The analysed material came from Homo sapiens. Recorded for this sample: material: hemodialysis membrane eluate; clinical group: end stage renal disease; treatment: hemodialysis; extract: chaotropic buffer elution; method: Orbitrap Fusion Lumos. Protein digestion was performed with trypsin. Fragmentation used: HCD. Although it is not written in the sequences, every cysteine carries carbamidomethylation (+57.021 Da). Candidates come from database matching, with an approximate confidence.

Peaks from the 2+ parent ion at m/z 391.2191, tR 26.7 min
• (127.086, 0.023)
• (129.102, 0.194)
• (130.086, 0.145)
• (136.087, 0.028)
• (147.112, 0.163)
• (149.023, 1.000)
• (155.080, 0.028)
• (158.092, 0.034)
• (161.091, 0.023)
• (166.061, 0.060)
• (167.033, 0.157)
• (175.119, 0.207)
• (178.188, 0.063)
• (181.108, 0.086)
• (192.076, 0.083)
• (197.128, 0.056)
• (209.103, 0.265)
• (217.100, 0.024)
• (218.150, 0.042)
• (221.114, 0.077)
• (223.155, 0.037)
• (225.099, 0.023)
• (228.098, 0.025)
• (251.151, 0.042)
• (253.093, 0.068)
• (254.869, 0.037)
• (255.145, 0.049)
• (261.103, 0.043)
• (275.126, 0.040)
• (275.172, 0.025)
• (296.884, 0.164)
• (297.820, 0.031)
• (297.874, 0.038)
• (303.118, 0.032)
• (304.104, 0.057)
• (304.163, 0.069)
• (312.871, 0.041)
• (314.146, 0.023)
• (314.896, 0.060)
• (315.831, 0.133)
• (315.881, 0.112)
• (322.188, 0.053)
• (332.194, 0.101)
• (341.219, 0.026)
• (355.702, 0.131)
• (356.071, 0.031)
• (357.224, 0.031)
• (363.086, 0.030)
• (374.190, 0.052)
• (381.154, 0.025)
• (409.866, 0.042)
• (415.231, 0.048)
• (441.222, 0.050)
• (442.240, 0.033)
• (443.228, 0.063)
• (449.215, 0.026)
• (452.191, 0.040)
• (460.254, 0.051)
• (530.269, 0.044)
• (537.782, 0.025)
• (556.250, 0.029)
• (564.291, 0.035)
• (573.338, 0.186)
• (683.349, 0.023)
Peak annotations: 129.102 is y1-H2O | 130.086 is y1-NH3 | 147.112 is y1 | 181.108 is a2 | 209.103 is b2 | 218.150 is y2 | 275.172 is y3 | 314.146 is internal QGGA | 322.188 is b3 | 332.194 is y4 | 355.702 is y7++ | 443.228 is y5-NH3 | 460.254 is y5 | 564.291 is b6 | 573.338 is y6
Best match: AHLQGGAK (99%)
Elemental formula: C33H56N12O10
Monoisotopic mass: 780.4242 Da
Backbone bonds with an ion: 7 of 7
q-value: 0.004
Species: Homo sapiens
Neutral mass: 780.424 Da
Residues whose order the peaks leave open: none